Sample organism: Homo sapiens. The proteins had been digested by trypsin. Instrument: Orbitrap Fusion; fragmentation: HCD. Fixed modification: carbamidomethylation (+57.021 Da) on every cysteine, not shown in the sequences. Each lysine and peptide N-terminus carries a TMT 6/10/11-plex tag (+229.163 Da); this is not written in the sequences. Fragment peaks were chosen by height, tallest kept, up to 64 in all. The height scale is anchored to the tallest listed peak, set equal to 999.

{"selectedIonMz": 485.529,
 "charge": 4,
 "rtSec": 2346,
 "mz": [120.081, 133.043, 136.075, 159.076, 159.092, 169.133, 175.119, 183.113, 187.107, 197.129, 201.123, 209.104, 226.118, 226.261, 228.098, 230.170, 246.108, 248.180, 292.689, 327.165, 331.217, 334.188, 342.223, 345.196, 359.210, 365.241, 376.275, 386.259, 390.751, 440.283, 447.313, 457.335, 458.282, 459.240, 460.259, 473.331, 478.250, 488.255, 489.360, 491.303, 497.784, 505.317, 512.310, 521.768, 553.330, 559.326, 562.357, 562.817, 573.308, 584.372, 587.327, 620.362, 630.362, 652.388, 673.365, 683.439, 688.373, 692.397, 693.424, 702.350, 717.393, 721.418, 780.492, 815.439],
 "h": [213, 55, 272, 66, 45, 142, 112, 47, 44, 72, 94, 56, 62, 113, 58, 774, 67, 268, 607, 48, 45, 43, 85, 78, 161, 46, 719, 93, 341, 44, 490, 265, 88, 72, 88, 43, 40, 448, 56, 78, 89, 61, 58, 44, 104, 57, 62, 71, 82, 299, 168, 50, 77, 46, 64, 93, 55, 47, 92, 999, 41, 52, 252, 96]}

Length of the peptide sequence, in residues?
The peptide has 14 residues.

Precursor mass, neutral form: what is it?
Multiplying (m/z − 1.00728) by 4 gives a neutral mass of 1938.087 Da.

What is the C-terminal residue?
It is lysine (K).

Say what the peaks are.
int TG: 159.076
int VP-CO: 169.133
int SV: 187.107
int VP: 197.129
int HA: 209.104
int TGS-H2O: 228.098
cleaved tag: 230.170
int TGS: 246.108
y3(2+): 292.689
a1: 331.217
int PVH: 334.188
y4(2+): 342.223
b1: 359.210
y1: 376.275
y5(2+): 390.751
y6(2+): 440.283
y2: 447.313
a2: 460.259
b2: 488.255
y8(2+): 512.310
a3: 559.326
y3: 584.372
b3: 587.327
y4: 683.439
b4: 702.350
y5: 780.492
b5: 815.439

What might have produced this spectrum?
{"EEVDLTGSVPVHAK": "99%"}

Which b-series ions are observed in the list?
b1, b2, b3, b4 and b5.

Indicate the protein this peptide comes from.
Leucine--tRNA ligase, mitochondrial (LARS2, Q15031), residues 615 to 628.

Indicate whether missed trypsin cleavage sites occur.
No site was missed.